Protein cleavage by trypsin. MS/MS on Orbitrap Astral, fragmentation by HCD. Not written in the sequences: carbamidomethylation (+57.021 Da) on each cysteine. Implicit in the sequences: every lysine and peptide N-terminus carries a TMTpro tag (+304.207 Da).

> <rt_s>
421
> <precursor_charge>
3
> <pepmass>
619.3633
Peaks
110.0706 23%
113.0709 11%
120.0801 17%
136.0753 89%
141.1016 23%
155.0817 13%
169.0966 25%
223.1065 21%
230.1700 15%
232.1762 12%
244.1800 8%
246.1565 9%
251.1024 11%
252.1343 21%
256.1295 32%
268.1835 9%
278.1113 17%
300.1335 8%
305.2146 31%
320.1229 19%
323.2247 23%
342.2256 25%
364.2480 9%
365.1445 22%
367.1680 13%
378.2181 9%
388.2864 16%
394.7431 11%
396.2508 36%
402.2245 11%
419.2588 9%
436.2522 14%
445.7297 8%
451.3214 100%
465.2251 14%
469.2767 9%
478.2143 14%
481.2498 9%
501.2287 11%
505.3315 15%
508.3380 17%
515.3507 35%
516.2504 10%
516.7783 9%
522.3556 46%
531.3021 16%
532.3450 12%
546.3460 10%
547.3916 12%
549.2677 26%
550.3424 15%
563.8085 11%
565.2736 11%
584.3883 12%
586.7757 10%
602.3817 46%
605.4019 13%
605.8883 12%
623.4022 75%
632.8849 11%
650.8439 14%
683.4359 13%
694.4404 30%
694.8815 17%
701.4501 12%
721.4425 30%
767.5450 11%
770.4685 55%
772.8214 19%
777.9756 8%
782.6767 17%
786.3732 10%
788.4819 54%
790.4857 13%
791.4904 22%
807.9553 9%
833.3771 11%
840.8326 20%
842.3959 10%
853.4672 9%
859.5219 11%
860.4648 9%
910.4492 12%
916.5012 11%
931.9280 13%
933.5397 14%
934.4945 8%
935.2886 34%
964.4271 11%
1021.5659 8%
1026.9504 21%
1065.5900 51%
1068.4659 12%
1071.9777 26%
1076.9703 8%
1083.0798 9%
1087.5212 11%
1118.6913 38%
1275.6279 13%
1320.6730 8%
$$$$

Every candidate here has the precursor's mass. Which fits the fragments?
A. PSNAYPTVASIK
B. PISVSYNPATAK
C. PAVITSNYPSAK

Best fit: B
Count of matched b and y ions: 2 for A, 11 for B and 2 for C.

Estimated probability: 99%
Ions assigned:
136.0753  Y immonium
305.2146  cleaved tag
365.1445  internal SYN
396.2508  y5 2+
451.3214  y1
505.3315  y2-NH3
515.3507  b2
522.3556  y2
602.3817  b3
623.4022  y3
683.4359  b4-H2O
694.4404  y4
701.4501  b4
770.4685  b5-H2O
788.4819  b5
791.4904  y5
933.5397  b6-H2O
1065.5900  b7